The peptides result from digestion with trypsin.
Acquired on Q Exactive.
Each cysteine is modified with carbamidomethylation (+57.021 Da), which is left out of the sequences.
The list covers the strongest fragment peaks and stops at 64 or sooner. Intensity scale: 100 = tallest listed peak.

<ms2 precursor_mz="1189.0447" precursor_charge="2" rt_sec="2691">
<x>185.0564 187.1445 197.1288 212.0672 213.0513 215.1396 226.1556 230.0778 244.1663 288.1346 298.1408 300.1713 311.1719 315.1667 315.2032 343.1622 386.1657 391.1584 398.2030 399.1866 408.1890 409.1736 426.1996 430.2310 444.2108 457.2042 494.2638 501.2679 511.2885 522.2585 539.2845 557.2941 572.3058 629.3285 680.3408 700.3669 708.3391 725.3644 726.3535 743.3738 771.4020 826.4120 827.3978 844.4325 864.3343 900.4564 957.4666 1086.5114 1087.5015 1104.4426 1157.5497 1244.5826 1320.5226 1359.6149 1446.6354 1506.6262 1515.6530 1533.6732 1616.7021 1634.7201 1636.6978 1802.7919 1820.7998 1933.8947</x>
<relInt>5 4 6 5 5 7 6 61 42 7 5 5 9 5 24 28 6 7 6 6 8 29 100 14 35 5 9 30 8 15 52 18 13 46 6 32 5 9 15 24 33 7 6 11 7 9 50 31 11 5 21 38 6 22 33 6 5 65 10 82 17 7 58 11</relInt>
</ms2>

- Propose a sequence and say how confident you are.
  DNLTLWTSSDSAEGEAAGAADAPK (prob. 0.99)

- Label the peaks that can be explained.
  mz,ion
244.1663,y(2)
315.2032,y(3)
430.2310,y(4)
501.2679,y(5)
572.3058,y(6)
629.3285,y(7)
700.3669,y(8)
771.4020,y(9)
957.4666,y(11)
1086.5114,y(12)
1157.5497,y(13)
1244.5826,y(14)
1359.6149,y(15)
1446.6354,y(16)
1533.6732,y(17)
1634.7201,y(18)
1820.7998,y(19)
1933.8947,y(20)
230.0778,b(2)
343.1622,b(3)
444.2108,b(4)
557.2941,b(5)
743.3738,b(6)
226.1556,y(2)-18
1515.6530,y(17)-18
1616.7021,y(18)-18
1802.7919,y(19)-18
212.0672,b(2)-18
213.0513,b(2)-17
426.1996,b(4)-18
539.2845,b(5)-18
725.3644,b(6)-18
726.3535,b(6)-17
826.4120,b(7)-18
827.3978,b(7)-17
315.1667,a(3)
187.1445,int(LT-28)
197.1288,int(LT-18)
215.1396,int(LT)
288.1346,int(WT)
300.1713,int(LW)

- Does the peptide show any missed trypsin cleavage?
  None present.